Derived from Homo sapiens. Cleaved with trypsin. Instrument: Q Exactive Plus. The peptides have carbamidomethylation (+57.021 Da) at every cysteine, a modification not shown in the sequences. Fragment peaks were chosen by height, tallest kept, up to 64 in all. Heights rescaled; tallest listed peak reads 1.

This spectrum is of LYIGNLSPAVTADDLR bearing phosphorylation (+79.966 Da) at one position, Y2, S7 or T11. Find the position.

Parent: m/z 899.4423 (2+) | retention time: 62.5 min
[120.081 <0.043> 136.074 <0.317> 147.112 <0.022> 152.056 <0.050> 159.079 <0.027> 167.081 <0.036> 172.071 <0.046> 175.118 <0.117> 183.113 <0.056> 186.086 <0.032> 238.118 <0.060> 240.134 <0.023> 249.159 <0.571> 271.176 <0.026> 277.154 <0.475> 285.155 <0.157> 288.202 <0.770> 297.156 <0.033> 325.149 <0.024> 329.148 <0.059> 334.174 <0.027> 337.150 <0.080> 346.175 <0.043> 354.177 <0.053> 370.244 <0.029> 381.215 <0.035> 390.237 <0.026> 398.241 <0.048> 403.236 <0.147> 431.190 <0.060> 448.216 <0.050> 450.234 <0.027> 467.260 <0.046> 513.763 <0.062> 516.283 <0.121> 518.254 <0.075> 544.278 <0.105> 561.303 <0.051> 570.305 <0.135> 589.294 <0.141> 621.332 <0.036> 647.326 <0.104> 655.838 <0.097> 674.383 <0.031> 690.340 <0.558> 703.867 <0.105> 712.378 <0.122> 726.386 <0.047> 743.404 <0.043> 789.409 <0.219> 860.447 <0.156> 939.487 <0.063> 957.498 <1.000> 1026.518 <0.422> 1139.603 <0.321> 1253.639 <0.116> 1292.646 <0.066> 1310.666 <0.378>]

S7 accounts for y6 at 690.340, y7 at 789.409 and y9 at 957.498, which T11 cannot do. With the modification on S7 there is a fit to b2 at 277.154, b5 at 561.303 and b6 at 674.383; with it on Y2 there is not. The peptide is LYIGNLS(+79.97)PAVTADDLR, with the modification on S7.

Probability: 0.99
What each peak is: {"136.074": "immonium Y", "172.071": "int GN", "175.118": "y1", "249.159": "a2", "271.176": "y2-NH3", "277.154": "b2", "285.155": "int IGN", "288.202": "y2", "334.174": "int YIG", "390.237": "b3", "398.241": "int IGNL", "448.216": "int YIGN", "513.763": "y10-H3PO4(2+)", "518.254": "y4", "544.278": "b5-NH3", "561.303": "b5", "570.305": "y11-H3PO4(2+)", "589.294": "y5", "655.838": "y13-H3PO4(2+)", "674.383": "b6", "690.340": "y6", "712.378": "y14-H3PO4(2+)", "743.404": "b7-H3PO4", "789.409": "y7", "860.447": "y8", "939.487": "y9-H2O", "957.498": "y9", "1026.518": "y10-H3PO4", "1139.603": "y11-H3PO4", "1253.639": "y12-H3PO4", "1310.666": "y13-H3PO4"}